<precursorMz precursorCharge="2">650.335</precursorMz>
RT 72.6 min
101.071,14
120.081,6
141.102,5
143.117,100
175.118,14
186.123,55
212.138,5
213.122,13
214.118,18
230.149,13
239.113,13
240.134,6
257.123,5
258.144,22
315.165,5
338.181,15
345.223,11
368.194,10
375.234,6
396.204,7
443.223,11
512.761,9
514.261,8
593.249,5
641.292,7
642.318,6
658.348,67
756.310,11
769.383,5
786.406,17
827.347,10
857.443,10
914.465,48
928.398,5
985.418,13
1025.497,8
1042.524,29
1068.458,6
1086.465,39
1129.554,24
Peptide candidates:
* [+57.0215]-LSQGAQPTDAVR, medium
Fragment ions:
- 143.117: a1
- 658.348: y6
- 914.465: y9
- 1042.524: y10
- 1129.554: y11
- 258.144: b2
- 786.406: y7
- 175.118: y1
- 101.071: imm. Q
- 230.149: a2
- 443.223: b4
- 345.223: y3
- 857.443: y8
- 368.194: b3-H2O
- 512.761: y10-H2O^2
- 1025.497: y10-NH3
- 514.261: b5
- 240.134: b2-H2O
- 642.318: b6
- 257.123: internal QGA
- 769.383: y7-NH3

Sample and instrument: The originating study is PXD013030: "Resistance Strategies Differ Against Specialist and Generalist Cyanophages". Conditions of this sample: organism: Synechococcus; treatment: cyanophage infection. Digestion protease: trypsin. The fragmentation method was HCD, and the measurements were made on Q Exactive.